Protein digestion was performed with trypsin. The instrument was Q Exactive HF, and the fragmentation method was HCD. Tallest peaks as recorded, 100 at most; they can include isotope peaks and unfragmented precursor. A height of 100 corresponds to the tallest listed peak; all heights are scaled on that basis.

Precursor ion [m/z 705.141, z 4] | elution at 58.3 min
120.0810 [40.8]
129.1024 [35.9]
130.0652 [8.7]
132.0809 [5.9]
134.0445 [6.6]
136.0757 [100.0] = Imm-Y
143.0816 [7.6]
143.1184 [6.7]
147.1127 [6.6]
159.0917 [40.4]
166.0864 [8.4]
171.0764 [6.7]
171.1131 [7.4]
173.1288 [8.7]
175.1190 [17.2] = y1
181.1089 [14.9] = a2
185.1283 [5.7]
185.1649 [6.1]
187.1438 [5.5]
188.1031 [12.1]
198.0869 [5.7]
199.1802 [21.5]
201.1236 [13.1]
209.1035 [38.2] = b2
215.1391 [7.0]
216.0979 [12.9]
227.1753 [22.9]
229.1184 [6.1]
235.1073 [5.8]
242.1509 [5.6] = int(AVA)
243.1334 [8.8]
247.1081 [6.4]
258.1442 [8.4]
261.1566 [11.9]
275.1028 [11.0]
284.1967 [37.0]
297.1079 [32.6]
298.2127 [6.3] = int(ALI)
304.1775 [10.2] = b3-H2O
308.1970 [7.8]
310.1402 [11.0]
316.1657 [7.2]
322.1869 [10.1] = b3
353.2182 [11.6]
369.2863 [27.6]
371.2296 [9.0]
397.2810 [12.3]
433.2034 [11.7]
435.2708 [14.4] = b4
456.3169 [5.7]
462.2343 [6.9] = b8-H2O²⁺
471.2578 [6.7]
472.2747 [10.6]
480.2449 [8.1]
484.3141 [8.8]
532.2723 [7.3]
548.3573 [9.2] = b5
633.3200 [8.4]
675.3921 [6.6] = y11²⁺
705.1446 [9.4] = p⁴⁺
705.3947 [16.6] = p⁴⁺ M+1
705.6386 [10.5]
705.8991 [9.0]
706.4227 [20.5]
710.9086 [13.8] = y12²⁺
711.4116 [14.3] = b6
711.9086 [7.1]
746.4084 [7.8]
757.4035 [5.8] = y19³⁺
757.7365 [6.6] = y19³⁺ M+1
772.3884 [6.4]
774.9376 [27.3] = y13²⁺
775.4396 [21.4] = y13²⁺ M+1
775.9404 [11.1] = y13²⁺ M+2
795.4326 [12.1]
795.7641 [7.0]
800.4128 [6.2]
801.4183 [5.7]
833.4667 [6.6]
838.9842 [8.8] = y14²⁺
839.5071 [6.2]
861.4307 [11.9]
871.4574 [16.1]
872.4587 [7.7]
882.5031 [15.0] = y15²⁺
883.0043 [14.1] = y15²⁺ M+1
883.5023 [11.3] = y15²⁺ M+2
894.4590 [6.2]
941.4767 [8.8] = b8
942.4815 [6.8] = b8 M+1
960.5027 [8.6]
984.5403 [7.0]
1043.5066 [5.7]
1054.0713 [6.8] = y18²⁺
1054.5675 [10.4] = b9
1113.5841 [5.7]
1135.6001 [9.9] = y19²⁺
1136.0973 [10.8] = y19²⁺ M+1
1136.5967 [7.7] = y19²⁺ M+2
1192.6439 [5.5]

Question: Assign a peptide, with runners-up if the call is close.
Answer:
1. HALIIYDDLSKQAVAYRQMSLLLR, 0.99

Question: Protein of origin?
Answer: ATP synthase F(1) complex subunit alpha, mitochondrial (Atp5f1a, Q03265), residues 306 to 329 (shared; other genes: 1).

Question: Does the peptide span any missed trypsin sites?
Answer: 2: after K11 and R17.

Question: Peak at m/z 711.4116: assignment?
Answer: At m/z 711.4116 the ion is b6, which denotes the first 6 residues (HALIIY), charge 1+.

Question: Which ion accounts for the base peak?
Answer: The signal at m/z 136.0757 is annotated Imm-Y: the immonium ion of tyrosine.